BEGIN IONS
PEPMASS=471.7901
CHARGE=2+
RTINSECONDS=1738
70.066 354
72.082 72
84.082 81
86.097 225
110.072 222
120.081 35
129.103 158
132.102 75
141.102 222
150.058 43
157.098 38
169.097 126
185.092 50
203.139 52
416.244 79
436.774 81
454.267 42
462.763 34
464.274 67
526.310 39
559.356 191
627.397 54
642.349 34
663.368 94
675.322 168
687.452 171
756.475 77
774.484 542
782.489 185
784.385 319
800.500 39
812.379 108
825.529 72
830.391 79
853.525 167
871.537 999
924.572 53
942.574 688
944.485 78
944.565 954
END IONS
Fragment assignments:
* 871.537 = y8
* 942.574 = parent
* 774.484 = y7
* 70.066 = P immonium
* 86.097 = L/I immonium
* 141.102 = a2
* 559.356 = y5
* 687.452 = y6
* 853.525 = b8
* 169.097 = b2
* 84.082 = K-NH3 immonium
* 756.475 = y7-H2O
* 825.529 = a8
* 203.139 = y2
* 185.092 = int. PS
* 157.098 = int. PS-CO
Matches:
  APSKSRLLA - 0.99
PTMs: none
Molecular formula: C41H75N13O12
Mass error: -0.2 ppm
Intensity explained: 57%
Observed mass: 941.566 Da
Order taken from the database: S5-L7

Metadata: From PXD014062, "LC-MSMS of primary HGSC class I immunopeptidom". Sample origin: Homo sapiens. Sample details: material: ovarian tumor tissue; clinical group: high-grade serous ovarian carcinoma; extract: MHC class I immunoprecipitated peptides (W6/32). No protease was used to prepare these peptides. The data come from Q Exactive HF.